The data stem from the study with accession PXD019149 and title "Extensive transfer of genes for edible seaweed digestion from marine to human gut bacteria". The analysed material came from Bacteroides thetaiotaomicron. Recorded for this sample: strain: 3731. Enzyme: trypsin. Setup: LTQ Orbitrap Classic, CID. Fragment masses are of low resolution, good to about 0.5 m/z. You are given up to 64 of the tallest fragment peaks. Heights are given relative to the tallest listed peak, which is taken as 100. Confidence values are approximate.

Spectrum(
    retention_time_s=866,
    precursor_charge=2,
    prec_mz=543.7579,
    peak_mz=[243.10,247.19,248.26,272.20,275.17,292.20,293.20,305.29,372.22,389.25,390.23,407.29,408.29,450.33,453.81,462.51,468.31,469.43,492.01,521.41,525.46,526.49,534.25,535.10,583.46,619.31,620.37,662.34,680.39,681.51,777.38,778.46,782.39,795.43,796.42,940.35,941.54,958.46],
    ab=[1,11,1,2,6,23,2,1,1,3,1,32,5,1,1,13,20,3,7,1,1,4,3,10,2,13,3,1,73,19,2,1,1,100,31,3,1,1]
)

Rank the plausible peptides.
{"YKDPDYSAK": 0.99}

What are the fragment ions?
275.17	b2-NH3
292.20	b2
305.29	y3
389.25	b3-H2O
407.29	b3
408.29	b3 iso1
462.51	y8(2+)
468.31	y4
469.43	y4 iso1
535.10	precursor-H2O(2+)
619.31	b5
620.37	b5 iso1
680.39	y6
681.51	y6 iso1
777.38	y7-H2O
782.39	b6
795.43	y7
796.42	y7 iso1
940.35	b8
941.54	b8 iso1

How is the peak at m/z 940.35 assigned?
m/z: 940.35 | Ion: b8 | Description: the first 8 residues (YKDPDYSA), charge 1+